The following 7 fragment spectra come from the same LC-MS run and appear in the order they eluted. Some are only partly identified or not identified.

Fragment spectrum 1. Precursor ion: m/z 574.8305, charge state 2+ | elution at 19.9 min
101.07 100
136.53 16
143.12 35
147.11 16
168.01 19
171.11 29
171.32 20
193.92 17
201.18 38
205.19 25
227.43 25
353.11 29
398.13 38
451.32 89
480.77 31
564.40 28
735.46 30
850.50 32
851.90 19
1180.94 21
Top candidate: no reliable match

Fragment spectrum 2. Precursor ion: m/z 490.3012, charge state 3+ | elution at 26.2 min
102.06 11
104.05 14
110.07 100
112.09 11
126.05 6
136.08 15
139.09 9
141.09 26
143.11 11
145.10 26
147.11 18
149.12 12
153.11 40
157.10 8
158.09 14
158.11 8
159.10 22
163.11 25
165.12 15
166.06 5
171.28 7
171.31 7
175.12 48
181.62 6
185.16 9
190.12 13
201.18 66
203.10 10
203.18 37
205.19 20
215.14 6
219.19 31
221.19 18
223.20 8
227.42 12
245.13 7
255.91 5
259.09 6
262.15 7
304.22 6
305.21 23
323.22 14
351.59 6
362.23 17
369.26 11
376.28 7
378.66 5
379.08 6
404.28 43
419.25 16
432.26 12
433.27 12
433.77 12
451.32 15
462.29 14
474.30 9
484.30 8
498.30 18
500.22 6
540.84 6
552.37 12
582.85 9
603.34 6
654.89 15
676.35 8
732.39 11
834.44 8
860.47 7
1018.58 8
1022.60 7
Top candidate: (+304.21)-K(+304.21)EELVSR (moderate)
Fragment ions: imm. E (102.06) | imm. R-NH3 (112.09) | y1-NH3 (158.09) | y1 (175.12) | y2-NH3 (245.13) | y2 (262.15) | b1²⁺ (369.26) | b2²⁺ (433.77) | y4 (474.30) | precursor-H2O³⁺ (484.30) | b3²⁺ (498.30) | y5 (603.34) | y6 (732.39)

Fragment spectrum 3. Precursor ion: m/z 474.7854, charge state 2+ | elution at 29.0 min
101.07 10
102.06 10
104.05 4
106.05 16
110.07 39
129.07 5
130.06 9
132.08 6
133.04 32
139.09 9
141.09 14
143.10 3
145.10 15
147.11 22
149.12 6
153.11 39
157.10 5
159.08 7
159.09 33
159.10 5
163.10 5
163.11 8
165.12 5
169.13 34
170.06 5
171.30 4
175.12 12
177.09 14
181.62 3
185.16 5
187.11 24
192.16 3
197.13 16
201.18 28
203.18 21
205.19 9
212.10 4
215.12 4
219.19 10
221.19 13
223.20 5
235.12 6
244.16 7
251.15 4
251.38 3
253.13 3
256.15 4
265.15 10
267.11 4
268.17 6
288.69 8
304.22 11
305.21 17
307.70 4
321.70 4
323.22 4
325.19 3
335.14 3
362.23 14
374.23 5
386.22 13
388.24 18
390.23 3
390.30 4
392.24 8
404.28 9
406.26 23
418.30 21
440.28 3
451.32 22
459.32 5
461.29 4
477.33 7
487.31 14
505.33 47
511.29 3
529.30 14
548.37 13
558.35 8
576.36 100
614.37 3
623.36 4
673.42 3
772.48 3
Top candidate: (+304.21)-TVAPVAS (moderate)
Fragment ions: y1 (106.05) | y2-H2O (159.08) | y2 (177.09) | b1 (406.26) | a2 (477.33) | b2-H2O (487.31) | b2 (505.33) | a3 (548.37) | b3-H2O (558.35) | b3 (576.36) | b4 (673.42) | b5 (772.48)

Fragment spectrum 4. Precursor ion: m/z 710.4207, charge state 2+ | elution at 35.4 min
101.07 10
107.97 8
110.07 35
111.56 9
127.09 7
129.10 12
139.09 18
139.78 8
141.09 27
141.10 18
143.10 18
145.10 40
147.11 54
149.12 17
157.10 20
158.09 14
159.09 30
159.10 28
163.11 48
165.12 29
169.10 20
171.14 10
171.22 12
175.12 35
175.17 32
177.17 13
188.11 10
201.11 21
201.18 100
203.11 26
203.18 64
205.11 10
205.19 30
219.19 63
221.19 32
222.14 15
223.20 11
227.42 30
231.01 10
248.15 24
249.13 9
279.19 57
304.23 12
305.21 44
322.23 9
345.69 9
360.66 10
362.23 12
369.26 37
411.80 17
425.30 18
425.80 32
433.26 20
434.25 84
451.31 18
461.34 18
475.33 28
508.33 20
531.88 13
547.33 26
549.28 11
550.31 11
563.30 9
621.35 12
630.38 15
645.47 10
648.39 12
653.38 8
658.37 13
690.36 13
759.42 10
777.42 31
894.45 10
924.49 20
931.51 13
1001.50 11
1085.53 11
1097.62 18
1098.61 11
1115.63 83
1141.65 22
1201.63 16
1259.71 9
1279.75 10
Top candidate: none found

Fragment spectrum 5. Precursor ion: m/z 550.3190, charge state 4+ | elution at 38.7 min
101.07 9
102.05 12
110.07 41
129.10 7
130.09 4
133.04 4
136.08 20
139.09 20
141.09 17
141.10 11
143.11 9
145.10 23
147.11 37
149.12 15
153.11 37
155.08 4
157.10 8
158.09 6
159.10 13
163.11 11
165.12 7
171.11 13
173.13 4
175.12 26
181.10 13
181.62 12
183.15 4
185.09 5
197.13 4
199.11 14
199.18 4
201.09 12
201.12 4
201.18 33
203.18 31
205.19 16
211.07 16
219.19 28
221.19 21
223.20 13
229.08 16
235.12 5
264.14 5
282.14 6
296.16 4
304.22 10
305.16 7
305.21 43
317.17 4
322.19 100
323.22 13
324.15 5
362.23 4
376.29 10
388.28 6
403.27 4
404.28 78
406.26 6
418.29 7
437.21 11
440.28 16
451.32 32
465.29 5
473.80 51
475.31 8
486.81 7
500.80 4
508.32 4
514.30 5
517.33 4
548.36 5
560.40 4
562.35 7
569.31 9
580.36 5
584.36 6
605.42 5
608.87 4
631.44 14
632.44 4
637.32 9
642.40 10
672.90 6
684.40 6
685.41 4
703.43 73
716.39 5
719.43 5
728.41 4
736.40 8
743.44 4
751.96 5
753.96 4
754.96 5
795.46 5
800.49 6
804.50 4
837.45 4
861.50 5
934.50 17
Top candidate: unassigned

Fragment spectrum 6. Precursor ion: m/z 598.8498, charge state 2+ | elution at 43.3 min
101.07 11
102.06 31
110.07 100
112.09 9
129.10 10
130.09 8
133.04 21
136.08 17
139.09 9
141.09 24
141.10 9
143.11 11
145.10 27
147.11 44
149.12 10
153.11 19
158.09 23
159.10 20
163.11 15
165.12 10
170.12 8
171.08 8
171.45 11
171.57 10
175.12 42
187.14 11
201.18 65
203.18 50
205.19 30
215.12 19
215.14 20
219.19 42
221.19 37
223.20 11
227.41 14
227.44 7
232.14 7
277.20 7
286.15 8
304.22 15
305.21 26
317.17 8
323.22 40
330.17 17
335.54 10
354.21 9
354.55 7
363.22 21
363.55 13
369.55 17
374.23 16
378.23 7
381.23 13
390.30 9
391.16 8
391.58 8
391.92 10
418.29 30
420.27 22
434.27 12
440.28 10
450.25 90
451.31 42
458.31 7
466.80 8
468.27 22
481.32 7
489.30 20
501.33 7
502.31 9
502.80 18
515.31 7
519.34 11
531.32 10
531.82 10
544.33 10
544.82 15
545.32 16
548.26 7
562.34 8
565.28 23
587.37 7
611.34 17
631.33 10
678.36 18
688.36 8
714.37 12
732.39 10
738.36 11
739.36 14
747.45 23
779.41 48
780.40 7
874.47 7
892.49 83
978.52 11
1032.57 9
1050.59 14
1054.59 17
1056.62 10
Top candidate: (+304.21)-ITIDFAGR (strong)
Source protein: Activating signal cointegrator 1 (TRIP4, A0A452FVS7)
Fragment ions: imm. R-NH3 (112.09) | y1-NH3 (158.09) | y1 (175.12) | y2-NH3 (215.12) | y2 (232.14) | y3-NH3 (286.15) | cleaved tag (305.21) | a1 (390.30) | b1 (418.29) | y4 (450.25) | b2-H2O (501.33) | b2 (519.34) | y5 (565.28) | y6 (678.36) | b4 (747.45) | y7 (779.41)

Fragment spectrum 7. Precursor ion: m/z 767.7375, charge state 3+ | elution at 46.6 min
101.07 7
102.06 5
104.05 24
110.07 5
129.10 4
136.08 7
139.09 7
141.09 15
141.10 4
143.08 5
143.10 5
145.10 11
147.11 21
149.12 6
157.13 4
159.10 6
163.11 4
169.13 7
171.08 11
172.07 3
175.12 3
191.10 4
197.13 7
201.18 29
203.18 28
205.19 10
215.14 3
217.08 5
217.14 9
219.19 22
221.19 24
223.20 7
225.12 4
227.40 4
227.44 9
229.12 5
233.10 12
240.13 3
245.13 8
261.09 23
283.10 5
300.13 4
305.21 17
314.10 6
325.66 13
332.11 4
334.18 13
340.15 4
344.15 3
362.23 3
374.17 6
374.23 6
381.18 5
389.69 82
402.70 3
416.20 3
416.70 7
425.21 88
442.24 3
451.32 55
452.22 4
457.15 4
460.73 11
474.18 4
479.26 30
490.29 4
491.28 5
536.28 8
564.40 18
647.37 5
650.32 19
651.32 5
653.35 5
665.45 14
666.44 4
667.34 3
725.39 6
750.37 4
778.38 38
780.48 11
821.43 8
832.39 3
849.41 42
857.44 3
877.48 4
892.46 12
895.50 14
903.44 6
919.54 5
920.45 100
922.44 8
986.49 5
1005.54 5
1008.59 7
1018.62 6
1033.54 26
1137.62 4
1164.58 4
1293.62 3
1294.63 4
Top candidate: no peptide assigned

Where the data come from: The biological material was derived from Capra hircus. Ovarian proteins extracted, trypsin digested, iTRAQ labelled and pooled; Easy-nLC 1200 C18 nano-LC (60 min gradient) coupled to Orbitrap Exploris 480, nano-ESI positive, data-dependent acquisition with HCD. The enzyme used for digestion was trypsin.